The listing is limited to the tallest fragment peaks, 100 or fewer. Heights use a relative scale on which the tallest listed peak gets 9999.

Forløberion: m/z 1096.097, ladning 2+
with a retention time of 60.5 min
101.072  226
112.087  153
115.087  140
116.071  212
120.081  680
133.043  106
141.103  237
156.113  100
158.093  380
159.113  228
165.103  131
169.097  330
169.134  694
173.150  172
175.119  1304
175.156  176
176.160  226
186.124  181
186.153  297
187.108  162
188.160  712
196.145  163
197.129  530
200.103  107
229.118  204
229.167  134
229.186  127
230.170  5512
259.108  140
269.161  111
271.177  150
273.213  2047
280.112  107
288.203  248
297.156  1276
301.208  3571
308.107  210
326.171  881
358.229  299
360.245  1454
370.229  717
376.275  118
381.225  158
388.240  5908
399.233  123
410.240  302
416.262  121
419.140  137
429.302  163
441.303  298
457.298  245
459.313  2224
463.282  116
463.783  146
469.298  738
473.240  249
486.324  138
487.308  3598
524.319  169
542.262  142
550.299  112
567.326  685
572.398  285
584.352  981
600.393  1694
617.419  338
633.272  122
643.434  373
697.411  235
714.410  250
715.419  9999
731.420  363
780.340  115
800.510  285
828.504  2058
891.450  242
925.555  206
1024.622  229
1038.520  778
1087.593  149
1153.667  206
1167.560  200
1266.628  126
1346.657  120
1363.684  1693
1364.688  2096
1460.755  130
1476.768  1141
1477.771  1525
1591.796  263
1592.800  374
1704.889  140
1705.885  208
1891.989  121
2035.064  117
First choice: [TMT6plex]-ASVLDLPVEFC[Carbamidomethyl]FPAQLR - very high
Intensity explained: 90%
Bond coverage: 16 of 16
Neutral mass: 2190.179 Da
Fragment assignments:
101.072,Imm-Q
112.087,Imm-R-17
120.081,Imm-F
133.043,Imm-C(cam)
141.103,int PA-28
158.093,y1-17
159.113,int SV-28
169.097,int PA
169.134,int PV-28
175.119,y1
187.108,int SV
197.129,int PV
200.103,int AQ
229.118,int LD
230.170,tag ion
271.177,y2-17
273.213,a1
280.112,int FC[Carbamidomethyl]-28
288.203,y2
297.156,int PAQ
301.208,b1
308.107,int FC[Carbamidomethyl]
326.171,int DLP
360.245,a2
370.229,b2-18
388.240,b2
399.233,y3-17
410.240,int PAQL
416.262,y3
459.313,a3
469.298,b3-18
473.240,int PVEF
487.308,b3
567.326,y5-17
572.398,a4
584.352,y5
600.393,b4
633.272,int PVEFC[Carbamidomethyl]
697.411,b5-18
715.419,b5
731.420,y6
780.340,int PVEFC[Carbamidomethyl]F
800.510,a6
828.504,b6
891.450,y7
925.555,b7
1024.622,b8
1038.520,y8
1153.667,b9
1167.560,y9
1266.628,y10
1346.657,y11-17
1363.684,y11
1364.688,y11 13C
1460.755,b11
1476.768,y12
1477.771,y12 13C
1591.796,y13
1592.800,y13 13C
1704.889,b13
1705.885,b13 13C

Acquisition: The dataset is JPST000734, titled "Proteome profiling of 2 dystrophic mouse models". This one is from Mus musculus. Recorded for this sample: strain: C57BL/6 background; material: tibialis anterior muscle; health: mixed: healthy and Duchenne muscular dystrophy models; time: 16 weeks of age; multiplexed genotypes: wild type, mdx, mdx52 (3 mice each); fraction: IEF fraction 40. Peptides were generated by digestion with trypsin. Run on Q Exactive, fragmented with HCD.